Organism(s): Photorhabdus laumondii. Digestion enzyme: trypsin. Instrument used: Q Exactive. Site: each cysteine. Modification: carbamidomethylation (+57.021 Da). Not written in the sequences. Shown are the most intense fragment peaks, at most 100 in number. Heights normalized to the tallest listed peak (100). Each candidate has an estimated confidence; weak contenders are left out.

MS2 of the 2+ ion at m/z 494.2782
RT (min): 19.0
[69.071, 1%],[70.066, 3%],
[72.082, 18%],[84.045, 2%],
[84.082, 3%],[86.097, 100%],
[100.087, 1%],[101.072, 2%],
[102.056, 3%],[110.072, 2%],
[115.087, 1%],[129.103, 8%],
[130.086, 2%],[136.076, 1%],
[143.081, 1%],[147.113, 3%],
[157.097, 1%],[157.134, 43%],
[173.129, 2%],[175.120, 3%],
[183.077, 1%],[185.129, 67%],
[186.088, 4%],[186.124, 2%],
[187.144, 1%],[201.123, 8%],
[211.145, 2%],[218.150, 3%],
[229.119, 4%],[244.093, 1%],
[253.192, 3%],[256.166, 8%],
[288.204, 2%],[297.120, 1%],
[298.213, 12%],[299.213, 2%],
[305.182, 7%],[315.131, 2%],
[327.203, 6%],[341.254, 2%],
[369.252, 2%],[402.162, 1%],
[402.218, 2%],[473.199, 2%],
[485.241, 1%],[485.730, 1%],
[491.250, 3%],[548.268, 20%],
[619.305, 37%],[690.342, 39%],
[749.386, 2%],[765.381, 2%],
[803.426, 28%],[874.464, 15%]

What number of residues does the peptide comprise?
11 residues long.

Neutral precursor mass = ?
It is 986.542 Da, since (m/z − 1.00728) × 2 gives that value.

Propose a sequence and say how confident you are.
IALAAGGESAK, firm

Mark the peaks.
y1 (147.113) | y2 (218.150) | y3 (305.182) | y5 (491.250) | y6 (548.268) | y7 (619.305) | y8 (690.342) | y9 (803.426) | y9++ (402.218) | y10 (874.464) | b2 (185.129) | b3 (298.213) | b4 (369.252) | y1-H2O (129.103) | y1-NH3 (130.086) | y2-NH3 (201.123) | a2 (157.134) | a4 (341.254) | int(AA-CO) (115.087) | int(AA) (143.081) | int(AGG) (186.088) | int(GGE) (244.093) | int(ALA) (256.166) | int(AGGE) (315.131) | int(ALAA) (327.203) | imm E-H2O (84.045) | imm K-NH3 (84.082) | imm L/I (86.097) | imm E (102.056) | b3 iso1 (299.213)

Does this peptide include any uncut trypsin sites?
Zero.

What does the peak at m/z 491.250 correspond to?
The signal at m/z 491.250 corresponds to y5, namely the last 5 residues (GESAK), charge 1+.

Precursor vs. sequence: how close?
From the calculated m/z, 494.2771, an error of +2.2 ppm follows.

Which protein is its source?
DUF1471 domain-containing protein (GPY51_06520, A0A6L9JK75), residues 200 to 210.